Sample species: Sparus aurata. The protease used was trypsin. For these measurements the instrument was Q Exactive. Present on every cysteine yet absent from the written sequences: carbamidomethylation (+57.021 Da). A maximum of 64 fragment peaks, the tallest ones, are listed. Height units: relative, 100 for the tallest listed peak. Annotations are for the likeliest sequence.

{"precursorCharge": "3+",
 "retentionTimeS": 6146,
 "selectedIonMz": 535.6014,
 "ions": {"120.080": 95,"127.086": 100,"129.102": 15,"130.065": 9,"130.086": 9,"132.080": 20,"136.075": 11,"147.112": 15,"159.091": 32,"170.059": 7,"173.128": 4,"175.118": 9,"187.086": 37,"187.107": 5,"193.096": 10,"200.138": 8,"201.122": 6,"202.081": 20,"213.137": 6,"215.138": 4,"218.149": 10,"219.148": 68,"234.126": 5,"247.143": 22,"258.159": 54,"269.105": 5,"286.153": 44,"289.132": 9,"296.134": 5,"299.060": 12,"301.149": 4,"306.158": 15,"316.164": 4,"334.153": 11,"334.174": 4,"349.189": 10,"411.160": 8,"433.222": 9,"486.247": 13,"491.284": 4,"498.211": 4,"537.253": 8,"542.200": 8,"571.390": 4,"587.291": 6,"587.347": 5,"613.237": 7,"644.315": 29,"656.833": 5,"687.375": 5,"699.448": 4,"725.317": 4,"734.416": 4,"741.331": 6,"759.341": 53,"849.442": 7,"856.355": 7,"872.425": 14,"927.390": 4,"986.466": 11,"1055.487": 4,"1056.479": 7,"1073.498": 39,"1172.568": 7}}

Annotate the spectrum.
147.112 y1 +K, 218.149 y2 +A, 349.189 y3 +M, 486.247 y4 +H, 587.291 y5 +T, 644.315 y6 +G, 759.341 y7 +D, 872.425 y8 +I, 986.466 y9 +N, 1073.498 y10 +S, 537.253 y10++, 1172.568 y11 +V, 286.153 b2 +VW, 433.222 b3 +F, 129.102 y1-H2O, 130.086 y1-NH3, 200.138 y2-H2O, 201.122 y2-NH3, 741.331 y7-H2O, 1055.487 y10-H2O, 1056.479 y10-NH3, 258.159 a2, 187.107 internal-VS, 202.081 internal-SN, 219.148 internal-FV-CO, 247.143 internal-FV, 269.105 internal-HM, 296.134 internal-GTH, 301.149 internal-VSN, 306.158 internal-WF-CO, 316.164 internal-FVS-H2O, 334.153 internal-WF, 334.174 internal-FVS, 411.160 internal-DGTH, 120.080 immonium F, 159.091 immonium W

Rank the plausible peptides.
{"VWFVSNIDGTHMAK": "99%"}

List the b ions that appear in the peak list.
b2 and b3.

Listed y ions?
y1, y2, y3, y4, y5, y6, y7, y8, y9, y10 and y11.